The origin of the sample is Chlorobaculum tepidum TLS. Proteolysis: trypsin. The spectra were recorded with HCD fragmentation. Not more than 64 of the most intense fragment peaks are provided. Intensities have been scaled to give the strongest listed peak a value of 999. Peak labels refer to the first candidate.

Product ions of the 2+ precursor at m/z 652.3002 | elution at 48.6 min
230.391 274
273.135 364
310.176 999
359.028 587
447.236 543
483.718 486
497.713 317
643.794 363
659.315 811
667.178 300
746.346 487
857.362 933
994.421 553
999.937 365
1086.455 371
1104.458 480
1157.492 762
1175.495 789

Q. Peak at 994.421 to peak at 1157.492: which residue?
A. The separation is 163.071, consistent with tyrosine (Y) at residue mass 163.063.

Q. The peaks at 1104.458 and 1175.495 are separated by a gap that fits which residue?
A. The step is 71.037; alanine (A) has residue mass 71.037 and matches it.

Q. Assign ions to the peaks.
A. y2 +YK 310.176, y3 +H 447.236, y5 +PD 659.315, y6 +S 746.346, y9 +END 1104.458, y10 +A 1175.495, b8 857.362, b9 +H 994.421, b9++ 497.713, b10 +Y 1157.492, y9-H2O 1086.455

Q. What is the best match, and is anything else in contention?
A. KAENDSPDHYK
P(correct): 0.99

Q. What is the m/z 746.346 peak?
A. Peak at m/z 746.346, assigned y6: the last 6 residues (SPDHYK), charge 1+.

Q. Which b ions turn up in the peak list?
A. b8, b9 and b10.

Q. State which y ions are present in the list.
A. y2, y3, y5, y6, y9 and y10.

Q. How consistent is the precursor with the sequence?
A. The expected m/z is 652.2993, making the error +1.4 ppm.